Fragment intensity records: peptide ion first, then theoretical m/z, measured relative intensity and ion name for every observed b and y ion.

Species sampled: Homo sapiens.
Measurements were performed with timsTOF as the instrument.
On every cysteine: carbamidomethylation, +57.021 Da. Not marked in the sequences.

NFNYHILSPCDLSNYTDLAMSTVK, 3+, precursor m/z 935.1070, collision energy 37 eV
262.12 33 b2
347.23 16 y3
376.16 13 b3
432.73 19 y8 2+
434.26 41 y4
483.25 74 y9 2+
495.25 29 b8 2+
539.22 26 b4
564.78 28 y10 2+
565.30 27 y5
621.81 64 y11 2+
623.79 34 b10 2+
636.34 15 y6
665.32 23 y12 2+
676.28 25 b5
681.30 100 b11 2+
721.86 31 y13 2+
737.84 33 b12 2+
749.42 16 y7
781.36 29 b13 2+
789.37 24 b6
838.38 23 b14 2+
859.39 32 y15 2+
864.45 40 y8
902.45 13 b7
907.92 41 y16 2+
919.91 57 b15 2+
951.43 16 y17 2+
965.50 85 y9
970.44 23 b16 2+
989.48 48 b8
1027.95 22 b17 2+
1064.52 13 y19 2+
1084.49 26 b18 2+
1086.54 16 b9
1120.01 33 b19 2+
1128.56 19 y10
1185.53 19 b20 2+
1214.58 24 y21 2+
1242.60 19 y11
1246.57 18 b10
1279.57 21 b22 2+
1329.10 24 b23 2+
1329.64 13 y12
1361.59 16 b11
1442.72 22 y13
1474.68 23 b12
1561.71 14 b13
1675.75 26 b14

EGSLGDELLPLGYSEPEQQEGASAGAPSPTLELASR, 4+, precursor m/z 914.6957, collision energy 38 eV
344.70 22 y6 2+
387.19 16 b4
443.75 64 y8 2+
446.27 9 y4
535.80 100 y10 2+
559.24 14 b6
575.31 16 y5
635.34 23 y13 2+
688.40 20 y6
742.89 21 y16 2+
789.45 8 y7
801.36 11 b8
886.50 9 y8
914.45 10 b9
973.53 13 y9
1011.50 8 b10
1048.52 20 y21 2+
1070.58 23 y10
1124.58 16 b11
1141.62 12 y11
1156.55 14 y23 2+
1181.60 13 b12
1198.64 19 y12
1344.67 12 b13
1356.71 9 y14

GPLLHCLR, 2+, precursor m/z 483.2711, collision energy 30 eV
268.17 36 b3
288.20 48 y2
448.23 100 y3
518.31 27 b5
585.29 94 y4
698.38 82 y5
791.42 11 b7
811.46 64 y6

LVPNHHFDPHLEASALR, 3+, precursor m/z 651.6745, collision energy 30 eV
446.27 18 y4
497.28 100 y9 2+
517.31 15 y5
554.79 18 y10 2+
561.31 29 b5
646.35 12 y6
696.85 22 y12 2+
698.37 13 b6
759.44 18 y7
765.38 35 y13 2+
797.89 24 b14 2+
870.93 33 y15 2+
896.49 8 y8
960.47 21 b8
993.55 12 y9
1108.57 14 y10
1255.64 31 y11

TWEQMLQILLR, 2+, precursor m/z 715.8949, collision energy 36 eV
288.13 37 b2
401.29 48 y3
417.18 43 b3
545.24 34 b4
642.43 32 y5
755.51 100 y6
789.36 38 b6
886.55 30 y7
917.42 38 b7
1014.61 36 y8
1030.50 27 b8
1143.66 56 y9

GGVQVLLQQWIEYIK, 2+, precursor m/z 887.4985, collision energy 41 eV
342.18 91 b4
423.26 94 y3
441.25 98 b5
552.30 75 y4
554.33 98 b6
665.39 81 y5
667.41 100 b7
795.47 57 b8
851.47 43 y6
923.53 45 b9
979.52 48 y7
1107.58 71 y8
1109.61 38 b10
1220.67 40 y9
1222.69 34 b11
1333.75 36 y10
1351.74 31 b12
1432.82 32 y11
1514.80 20 b13

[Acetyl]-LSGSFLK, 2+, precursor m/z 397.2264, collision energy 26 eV
260.20 100 y2
407.27 78 y3
494.30 38 y4
551.32 64 y5
638.35 56 y6

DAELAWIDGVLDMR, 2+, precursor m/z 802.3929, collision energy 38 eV
306.16 70 y2
316.11 90 b3
421.19 16 y3
429.20 72 b4
500.24 57 b5
534.27 76 y4
633.34 25 y5
686.31 51 b6
690.36 100 y6
799.40 20 b7
805.39 65 y7
914.43 35 b8
918.47 65 y8
971.45 41 b9
1070.52 24 b10
1104.55 90 y9
1175.59 21 y10
1288.67 18 y11
1298.63 59 b12

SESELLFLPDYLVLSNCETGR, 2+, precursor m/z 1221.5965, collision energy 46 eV
333.19 100 y3
462.23 40 y4
546.24 53 b5
659.32 63 b6
806.39 68 b7
823.34 40 y7
919.48 30 b8
936.42 40 y8
1035.49 42 y9
1407.70 24 b12
1636.80 40 y14

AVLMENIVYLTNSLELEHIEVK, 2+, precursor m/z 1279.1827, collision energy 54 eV
246.18 100 y2
488.31 62 y4
625.37 25 y5
658.32 75 b6
771.41 33 b7
867.49 37 y7
870.48 59 b8
996.54 53 y8
1033.54 41 b9
1109.62 57 y9
1146.62 35 b10
1196.65 35 y10
1411.74 39 y12

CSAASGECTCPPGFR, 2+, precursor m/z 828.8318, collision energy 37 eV
319.11 47 b3
379.21 78 y3
390.14 100 b4
476.26 84 y4
573.31 83 y5
663.24 46 b7
823.27 92 b8
834.39 42 y7
994.42 40 y8
1084.35 49 b10
1180.49 79 y10
1267.52 36 y11
1338.56 35 y12
1409.59 44 y13

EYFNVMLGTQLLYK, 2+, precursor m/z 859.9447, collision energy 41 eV
293.11 20 b2
310.18 33 y2
423.26 43 y3
440.18 48 b3
536.34 26 y4
554.22 67 b4
653.29 27 b5
664.40 12 y5
765.45 33 y6
784.33 35 b6
822.47 71 y7
935.56 52 y8
1055.49 19 b9
1066.60 100 y9
1165.66 38 y10
1183.55 15 b10
1279.71 25 y11
1426.78 11 y12